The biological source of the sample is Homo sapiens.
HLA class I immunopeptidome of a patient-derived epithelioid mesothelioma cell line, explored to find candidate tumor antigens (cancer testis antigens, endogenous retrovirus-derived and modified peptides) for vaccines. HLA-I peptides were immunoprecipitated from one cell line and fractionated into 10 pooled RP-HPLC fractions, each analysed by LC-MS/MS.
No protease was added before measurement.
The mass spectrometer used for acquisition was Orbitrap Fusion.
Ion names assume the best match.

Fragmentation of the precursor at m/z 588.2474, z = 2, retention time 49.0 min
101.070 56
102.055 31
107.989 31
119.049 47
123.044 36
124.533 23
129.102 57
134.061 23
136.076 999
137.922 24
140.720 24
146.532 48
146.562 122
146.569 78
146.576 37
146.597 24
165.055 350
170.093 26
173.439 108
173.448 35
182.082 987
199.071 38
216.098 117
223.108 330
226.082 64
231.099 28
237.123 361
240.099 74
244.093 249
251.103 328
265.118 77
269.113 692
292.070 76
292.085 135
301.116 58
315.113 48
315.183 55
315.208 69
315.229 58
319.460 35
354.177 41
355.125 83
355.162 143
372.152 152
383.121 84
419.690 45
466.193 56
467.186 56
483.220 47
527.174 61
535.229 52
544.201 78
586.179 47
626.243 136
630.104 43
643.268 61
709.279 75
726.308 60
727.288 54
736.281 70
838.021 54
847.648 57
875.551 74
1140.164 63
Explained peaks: 101.070 imm(Q), 102.055 imm(E), 136.076 imm(Y), 182.082 y1, 216.098 a2, 226.082 b2-H2O, 237.123 int TY-CO, 244.093 b2, 251.103 y2-H2O, 265.118 int TY, 269.113 y2, 301.116 int QDG, 355.125 b3-NH3, 372.152 b3, 527.174 b5-NH3, 544.201 b5, 626.243 b6-NH3, 643.268 b6, 726.308 b7-H2O, 727.288 b7-NH3
Top candidate: NEQDGVTYSY
Posterior probability: 99%
Alternatives: -
Mass error: +2.0 ppm
Explained intensity: 61%
Bond coverage: 6 of 9
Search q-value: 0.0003
Protein match: Serine incorporator 2 (SERINC2, Q96SA4)
Position in protein: 379-388
Precursor neutral mass: 1174.480 Da
Residues the ladder does not order: N1-E2, D4-G5, T7-Y8